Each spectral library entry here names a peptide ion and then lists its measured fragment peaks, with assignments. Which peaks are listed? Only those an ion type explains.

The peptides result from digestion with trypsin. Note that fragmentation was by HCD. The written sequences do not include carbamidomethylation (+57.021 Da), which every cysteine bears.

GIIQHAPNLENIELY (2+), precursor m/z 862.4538
```
    (136.075,43) "immonium Y"
    (143.117,37) "a(2)"
    (171.112,16) "b(2)"
    (182.080,70) "y(1)"
    (200.138,34) "internal NL-CO"
    (212.102,13) "internal PN"
    (215.137,42) "internal LE-CO"
    (228.133,34) "internal NL"
    (242.148,17) "internal IQ"
    (243.132,51) "internal LE"
    (244.091,18) "internal EN"
    (295.163,49) "y(2)"
    (357.174,44) "internal NLE"
    (472.766,13) "b(9)++"
    (537.289,22) "y(4)"
    (549.312,25) "b(5)"
    (585.796,24) "b(11)-NH3++"
    (592.354,16) "a(6)"
    (594.308,47) "b(11)++"
    (620.347,100) "b(6)"
    (650.848,38) "b(12)++"
    (831.445,27) "b(8)"
    (944.527,36) "b(9)"
    (1073.567,47) "b(10)"
    (1187.609,84) "b(11)"
    (1300.695,24) "b(12)"
    (1429.735,33) "b(13)"
```
ID confidence: 0.99

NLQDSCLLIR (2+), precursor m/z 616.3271
```
    (86.097,100) "immonium L/I"
    (88.039,21) "immonium D"
    (101.071,33) "immonium Q"
    (175.118,39) "y(1)"
    (200.139,83) "a(2)"
    (228.133,22) "b(2)"
    (288.202,10) "y(2)"
    (401.285,10) "y(3)"
    (493.756,10) "y(8)-H2O++"
    (761.431,18) "y(6)"
    (876.457,33) "y(7)"
    (1004.514,34) "y(8)"
```
ID confidence: 0.99